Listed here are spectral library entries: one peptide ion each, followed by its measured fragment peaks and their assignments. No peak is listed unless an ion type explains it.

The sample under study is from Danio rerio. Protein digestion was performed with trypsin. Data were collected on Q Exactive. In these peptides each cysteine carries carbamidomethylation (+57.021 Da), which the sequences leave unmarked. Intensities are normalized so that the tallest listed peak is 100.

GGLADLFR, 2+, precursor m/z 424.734
86.097	100	Imm-L/I
87.056	2	a2
115.050	2	b2
120.081	20	Imm-F
143.118	4	GL-CO internal
157.133	4	LA-CO internal
158.092	2	y1-NH3
171.112	1	GL internal
175.118	8	y1
185.128	1	LA internal
200.138	2	a3
228.134	7	b3
300.153	2	LAD internal
304.175	1	y2-H2O
305.159	3	y2-NH3
322.187	3	y2
435.270	11	y3
550.297	11	y4
621.333	15	y5
Conf.: high

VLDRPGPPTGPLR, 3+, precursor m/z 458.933
112.087	7	Imm-R-NH3
155.081	10	PG internal
175.119	33	y1
185.164	57	a2
213.159	8	b2
272.133	10	DR internal
311.182	6	RPG internal
369.219	10	y7++
385.216	11	LDR internal
426.207	5	DRPG internal
442.274	16	y4
446.254	6	y9++
484.286	6	b4
515.299	8	y10-H2O++
515.794	8	y10-NH3++
524.307	30	y10++
543.324	17	y5
572.815	11	y11-H2O++
573.307	8	y11-NH3++
581.818	59	y11++
610.365	8	a6
629.353	10	y12-H2O++
638.361	100	b6
640.375	43	y6
737.428	6	y7
891.499	28	y9
Conf.: high

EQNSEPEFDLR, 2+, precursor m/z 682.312
101.071	34	Imm-Q
102.055	35	a1
120.081	46	Imm-F
175.119	29	y1
240.097	40	b2-H2O
258.108	17	b2
288.202	72	y2
354.139	13	b3-H2O
776.392	100	y6
992.467	16	y8
1106.511	16	y9
Conf.: high

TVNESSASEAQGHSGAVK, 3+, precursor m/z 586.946
129.102	23	y1-H2O
130.086	12	y1-NH3
147.113	18	y1
173.128	100	a2
199.072	11	ES-H2O internal
201.123	26	b2
214.119	3	VN internal
216.098	15	SGA internal
217.083	5	ES internal
226.081	8	NE-H2O internal
244.092	21	NE internal
246.181	3	y2
270.108	3	ASE-H2O internal
288.118	3	ASE internal
461.273	6	y5
655.357	13	y7
854.437	9	y9
1070.519	13	y11
1141.565	4	y12
1228.597	5	y13
Conf.: high